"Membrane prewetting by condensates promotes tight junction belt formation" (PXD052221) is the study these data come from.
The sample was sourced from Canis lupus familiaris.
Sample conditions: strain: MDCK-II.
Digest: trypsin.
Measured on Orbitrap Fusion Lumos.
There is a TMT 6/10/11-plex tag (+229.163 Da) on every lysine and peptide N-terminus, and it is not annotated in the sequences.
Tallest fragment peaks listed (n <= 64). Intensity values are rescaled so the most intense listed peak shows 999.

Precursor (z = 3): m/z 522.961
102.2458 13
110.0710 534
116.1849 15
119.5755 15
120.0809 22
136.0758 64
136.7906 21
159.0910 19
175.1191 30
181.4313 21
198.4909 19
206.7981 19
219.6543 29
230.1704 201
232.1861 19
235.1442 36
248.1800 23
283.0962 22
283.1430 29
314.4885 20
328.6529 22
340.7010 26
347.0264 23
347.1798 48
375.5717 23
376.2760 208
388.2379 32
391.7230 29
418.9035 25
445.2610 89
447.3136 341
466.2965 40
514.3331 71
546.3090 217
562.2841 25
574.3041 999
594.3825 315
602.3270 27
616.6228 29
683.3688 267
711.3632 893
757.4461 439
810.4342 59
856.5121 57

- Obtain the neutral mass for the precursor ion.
  From (m/z − 1.00728) × 3 we get 1565.861 Da.

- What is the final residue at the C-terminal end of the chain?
  It is lysine (K).

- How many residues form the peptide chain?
  Peptide length = 10 residues.

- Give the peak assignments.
  110.07 is imm. H, 120.08 is imm. F, 136.08 is imm. Y, 230.17 is whole tag, 347.18 is b5-H2O++, 376.28 is y1, 388.24 is b2, 445.26 is b3, 447.31 is y2, 546.31 is a4, 574.30 is b4, 594.38 is y3, 683.37 is a5, 711.36 is b5, 757.45 is y4, 810.43 is b6, 856.51 is y5

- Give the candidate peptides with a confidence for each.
  TGGEHVYFAK, confident

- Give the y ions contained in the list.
  y1, y2, y3, y4 and y5.

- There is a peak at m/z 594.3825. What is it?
  The identity of the m/z 594.3825 peak is y3: the last 3 residues (FAK), charge 1+.

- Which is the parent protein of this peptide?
  THO complex subunit 1 (A0A8C0PQ11), residues 444 to 453; number of other genes with the same peptide: 1.

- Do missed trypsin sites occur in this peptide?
  Zero.